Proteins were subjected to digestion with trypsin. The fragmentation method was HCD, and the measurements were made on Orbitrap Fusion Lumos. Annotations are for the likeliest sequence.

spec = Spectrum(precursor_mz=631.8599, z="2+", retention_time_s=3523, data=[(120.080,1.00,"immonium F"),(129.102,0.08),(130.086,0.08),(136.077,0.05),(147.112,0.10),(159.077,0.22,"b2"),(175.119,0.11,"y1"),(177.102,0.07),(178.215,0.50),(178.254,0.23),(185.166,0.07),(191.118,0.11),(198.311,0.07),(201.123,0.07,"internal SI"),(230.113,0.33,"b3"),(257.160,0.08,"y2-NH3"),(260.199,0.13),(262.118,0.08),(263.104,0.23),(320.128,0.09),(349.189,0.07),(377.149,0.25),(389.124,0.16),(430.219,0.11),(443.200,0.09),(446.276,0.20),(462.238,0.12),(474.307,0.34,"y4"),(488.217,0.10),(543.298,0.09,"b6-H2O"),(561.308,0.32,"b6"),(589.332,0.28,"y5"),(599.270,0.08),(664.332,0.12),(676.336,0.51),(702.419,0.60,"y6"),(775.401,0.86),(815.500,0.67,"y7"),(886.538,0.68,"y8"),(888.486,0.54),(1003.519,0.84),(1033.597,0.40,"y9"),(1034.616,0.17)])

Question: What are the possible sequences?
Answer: TGAFALLDSIVR (99%)
Probably mixed in: GGFDLVDDWLK/2 at m/z 632.81, with 147.112 is y1, 260.199 is y2, 262.118 is b3, 377.149 is b4, 446.276 is y3, 676.336 is y5, 775.401 is y6, 888.486 is y7